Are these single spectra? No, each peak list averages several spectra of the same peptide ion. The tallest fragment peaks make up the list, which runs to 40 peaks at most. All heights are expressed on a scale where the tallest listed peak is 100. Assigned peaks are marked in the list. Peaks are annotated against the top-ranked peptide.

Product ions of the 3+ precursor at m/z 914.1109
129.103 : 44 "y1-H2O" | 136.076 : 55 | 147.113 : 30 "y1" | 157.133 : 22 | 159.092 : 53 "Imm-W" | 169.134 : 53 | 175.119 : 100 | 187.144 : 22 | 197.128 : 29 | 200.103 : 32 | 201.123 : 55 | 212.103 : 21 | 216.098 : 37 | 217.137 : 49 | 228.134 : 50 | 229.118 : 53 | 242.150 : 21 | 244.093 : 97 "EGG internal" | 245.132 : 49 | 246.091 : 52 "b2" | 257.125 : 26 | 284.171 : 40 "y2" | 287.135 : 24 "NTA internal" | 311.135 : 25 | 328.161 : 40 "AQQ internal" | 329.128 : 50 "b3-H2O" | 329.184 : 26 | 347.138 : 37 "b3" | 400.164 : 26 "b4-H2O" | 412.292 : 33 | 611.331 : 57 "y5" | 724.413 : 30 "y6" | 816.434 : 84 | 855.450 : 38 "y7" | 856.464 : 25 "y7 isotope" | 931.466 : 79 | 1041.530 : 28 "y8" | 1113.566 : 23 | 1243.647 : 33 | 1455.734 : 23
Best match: MNTALAQQIAN(deam)EGGVEAWMIAQQHK, probability 90%
Modified residues: deamidation on N11
Calculated mass: 2739.3109 Da
Explained intensity: 40%
Cleavages seen: 8 of 24
Protein match: Sulfate adenylyltransferase subunit 1 (cysN, P23845)
Location: 1-25
Protein's organism: Escherichia coli

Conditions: The sample was taken from Escherichia coli. Which fragmentation method? HCD.